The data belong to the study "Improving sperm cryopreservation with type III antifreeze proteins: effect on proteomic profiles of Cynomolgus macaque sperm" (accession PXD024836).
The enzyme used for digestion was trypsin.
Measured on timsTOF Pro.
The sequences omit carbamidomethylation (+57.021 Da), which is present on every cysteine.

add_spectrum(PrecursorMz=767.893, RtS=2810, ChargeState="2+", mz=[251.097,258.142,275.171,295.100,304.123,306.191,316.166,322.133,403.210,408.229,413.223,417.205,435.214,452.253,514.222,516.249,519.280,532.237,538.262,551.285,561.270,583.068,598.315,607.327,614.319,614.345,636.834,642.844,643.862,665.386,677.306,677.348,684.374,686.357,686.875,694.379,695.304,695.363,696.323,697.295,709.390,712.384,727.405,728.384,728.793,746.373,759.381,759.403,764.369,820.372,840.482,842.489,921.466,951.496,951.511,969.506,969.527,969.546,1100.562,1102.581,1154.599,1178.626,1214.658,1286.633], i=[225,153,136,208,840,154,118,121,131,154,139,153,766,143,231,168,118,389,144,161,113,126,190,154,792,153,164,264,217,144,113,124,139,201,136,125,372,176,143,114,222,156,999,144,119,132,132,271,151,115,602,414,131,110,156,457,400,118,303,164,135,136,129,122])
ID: YSALMELLTTHQK (confidence 99%)
Modified residues: none
Elemental formula: C68H111N17O21S
Cleavages seen: 9 of 12
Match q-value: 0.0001
Observed mass: 1533.771 Da
Order not fixed by the main ion series: T9-H11, Q12-K13
Fragment assignments: [(251.10, "b2"), (258.14, "y2-NH3"), (275.17, "y2"), (304.12, "b3-H2O"), (316.17, "internal-ALM"), (322.13, "b3"), (417.21, "b4-H2O"), (435.21, "b4"), (598.32, "y10-H2O^2"), (607.33, "y10^2"), (614.32, "y5"), (642.84, "y11^2"), (677.35, "y12-H2O^2"), (686.36, "y12^2"), (695.30, "b6"), (709.39, "y6-H2O"), (727.41, "y6"), (759.38, "prec-NH3^2"), (840.48, "y7"), (921.47, "b8"), (951.51, "y8-H2O"), (969.55, "y8"), (1100.56, "y9")]